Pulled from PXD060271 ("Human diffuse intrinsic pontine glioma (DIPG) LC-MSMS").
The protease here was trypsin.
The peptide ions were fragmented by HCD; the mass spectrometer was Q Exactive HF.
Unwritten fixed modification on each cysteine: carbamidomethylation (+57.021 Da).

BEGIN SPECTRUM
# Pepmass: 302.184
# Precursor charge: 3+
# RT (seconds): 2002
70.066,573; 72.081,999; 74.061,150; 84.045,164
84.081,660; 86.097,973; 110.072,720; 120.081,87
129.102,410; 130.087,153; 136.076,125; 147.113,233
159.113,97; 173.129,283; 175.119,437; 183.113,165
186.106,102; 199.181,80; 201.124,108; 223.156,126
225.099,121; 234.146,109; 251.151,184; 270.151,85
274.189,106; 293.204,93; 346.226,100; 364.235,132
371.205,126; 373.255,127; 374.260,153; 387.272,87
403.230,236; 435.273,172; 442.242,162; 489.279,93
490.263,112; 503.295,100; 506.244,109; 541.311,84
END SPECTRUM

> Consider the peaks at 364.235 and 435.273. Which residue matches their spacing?
Peak-to-peak difference 71.038; matches alanine (A), residue mass 71.037.

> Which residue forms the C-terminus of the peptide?
It is lysine (K).

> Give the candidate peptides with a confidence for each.
1. HLLAVHSK (99%)

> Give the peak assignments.
imm V = 72.08 | y1^2 = 74.06 | imm K-NH3 = 84.08 | imm L/I = 86.10 | imm H = 110.07 | y1-H2O = 129.10 | y1-NH3 = 130.09 | y1 = 147.11 | y3^2 = 186.11 | a2 = 223.16 | internal HS = 225.10 | y2 = 234.15 | b2 = 251.15 | b3-H2O = 346.23 | b3 = 364.24 | y3 = 371.21 | b4 = 435.27 | y5 = 541.31

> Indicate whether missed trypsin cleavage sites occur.
None were missed.

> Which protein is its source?
Zinc finger Y-chromosomal protein (ZFY, P08048), residues 533 to 540; it is shared, with other genes numbering 2.